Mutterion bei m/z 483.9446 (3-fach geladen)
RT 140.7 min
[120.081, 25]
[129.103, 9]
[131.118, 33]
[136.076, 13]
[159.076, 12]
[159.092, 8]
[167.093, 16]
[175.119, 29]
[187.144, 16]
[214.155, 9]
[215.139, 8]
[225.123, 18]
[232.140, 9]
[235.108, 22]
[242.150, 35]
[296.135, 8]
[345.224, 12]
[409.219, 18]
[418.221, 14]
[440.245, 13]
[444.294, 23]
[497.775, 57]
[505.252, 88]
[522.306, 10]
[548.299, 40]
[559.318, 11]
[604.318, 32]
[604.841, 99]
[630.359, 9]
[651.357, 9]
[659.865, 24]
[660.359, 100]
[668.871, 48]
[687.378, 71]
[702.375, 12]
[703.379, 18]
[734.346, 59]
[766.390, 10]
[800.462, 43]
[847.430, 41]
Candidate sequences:
- IQLTH[+57.0215]LGADVIGR [0.90]
Formula: C63H108N20O19
Calculated monoisotopic mass: 1448.8100 Da
Error: +1.4 ppm
Bond coverage: 12 of 12
Neutral mass: 1448.812 Da
Order not shown by the fragments: none
Assigned peaks: 175.119 y1, 187.144 LT-CO internal, 214.155 a2, 215.139 LT internal, 225.123 b2-NH3, 232.140 y2, 242.150 b2, 296.135 TH[+57.0215] internal, 345.224 y3, 409.219 LTH[+57.0215] internal, 444.294 y4, 497.775 y9(2+), 522.306 LTH[+57.0215]L internal, 548.299 y10(2+), 559.318 y5, 604.841 y11(2+), 630.359 y6, 659.865 y12-H2O(2+), 660.359 y12-NH3(2+), 668.871 y12(2+), 687.378 y7, 800.462 y8

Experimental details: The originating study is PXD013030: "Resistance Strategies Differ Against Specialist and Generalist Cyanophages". Recorded for this sample: organism: Synechococcus; treatment: cyanophage infection. The enzyme used for digestion was trypsin. Mass spectrometer: Q Exactive. Fragmentation method: HCD.